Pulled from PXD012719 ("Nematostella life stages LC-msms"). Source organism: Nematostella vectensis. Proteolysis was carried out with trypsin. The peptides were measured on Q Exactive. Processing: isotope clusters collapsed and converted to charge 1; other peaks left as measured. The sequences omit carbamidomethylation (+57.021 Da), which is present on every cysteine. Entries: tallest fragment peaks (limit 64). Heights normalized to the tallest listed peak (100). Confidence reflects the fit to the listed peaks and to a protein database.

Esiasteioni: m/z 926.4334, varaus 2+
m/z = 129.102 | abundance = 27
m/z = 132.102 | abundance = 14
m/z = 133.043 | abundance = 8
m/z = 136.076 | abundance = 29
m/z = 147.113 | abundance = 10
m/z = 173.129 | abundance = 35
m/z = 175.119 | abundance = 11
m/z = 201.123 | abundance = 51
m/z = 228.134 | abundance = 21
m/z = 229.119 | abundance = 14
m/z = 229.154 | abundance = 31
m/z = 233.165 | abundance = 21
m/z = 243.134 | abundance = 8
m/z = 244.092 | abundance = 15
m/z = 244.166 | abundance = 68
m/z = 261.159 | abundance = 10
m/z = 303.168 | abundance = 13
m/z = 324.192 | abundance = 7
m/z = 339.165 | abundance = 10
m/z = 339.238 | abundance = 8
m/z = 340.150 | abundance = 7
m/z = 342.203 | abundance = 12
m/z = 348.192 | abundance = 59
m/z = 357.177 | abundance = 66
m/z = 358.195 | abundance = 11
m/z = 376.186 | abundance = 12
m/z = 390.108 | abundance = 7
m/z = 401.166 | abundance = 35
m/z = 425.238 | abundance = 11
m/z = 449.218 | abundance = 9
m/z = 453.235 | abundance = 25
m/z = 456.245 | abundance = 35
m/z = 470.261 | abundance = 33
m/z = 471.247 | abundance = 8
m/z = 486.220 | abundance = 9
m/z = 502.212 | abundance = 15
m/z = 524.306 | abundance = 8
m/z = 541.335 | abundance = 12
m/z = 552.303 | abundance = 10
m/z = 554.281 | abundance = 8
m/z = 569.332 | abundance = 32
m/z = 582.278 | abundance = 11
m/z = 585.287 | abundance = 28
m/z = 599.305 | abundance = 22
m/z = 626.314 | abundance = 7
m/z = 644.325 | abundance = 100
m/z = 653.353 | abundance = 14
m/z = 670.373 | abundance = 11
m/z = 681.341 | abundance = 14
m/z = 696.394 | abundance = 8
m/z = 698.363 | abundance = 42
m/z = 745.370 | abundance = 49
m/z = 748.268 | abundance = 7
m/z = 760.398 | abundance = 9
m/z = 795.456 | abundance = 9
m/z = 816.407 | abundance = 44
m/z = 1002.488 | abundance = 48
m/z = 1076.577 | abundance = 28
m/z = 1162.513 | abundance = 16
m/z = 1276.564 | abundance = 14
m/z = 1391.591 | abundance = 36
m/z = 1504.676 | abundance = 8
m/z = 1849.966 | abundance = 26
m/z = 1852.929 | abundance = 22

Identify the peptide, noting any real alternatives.
SLFIDNCWATPTSDPK
Confidence in the match: 99%

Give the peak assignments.
129.102 is y1-H2O; 133.043 is imm C(cam); 147.113 is y1; 173.129 is a2; 201.123 is b2; 244.166 is y2; 348.192 is b3; 376.186 is internal FID; 390.108 is internal DNC; 401.166 is internal PTSD; 626.314 is y6-H2O; 644.325 is y6; 745.370 is y7; 816.407 is y8; 1002.488 is y9; 1162.513 is y10; 1276.564 is y11; 1391.591 is y12; 1504.676 is y13

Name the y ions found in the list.
y1, y2, y6, y7, y8, y9, y10, y11, y12 and y13.

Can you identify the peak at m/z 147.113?
Assignment for m/z 147.113: y1, i.e. the last residue (K), charge 1+.

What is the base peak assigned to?
The ion y6 accounts for m/z 644.325: the last 6 residues (PTSDPK), charge 1+.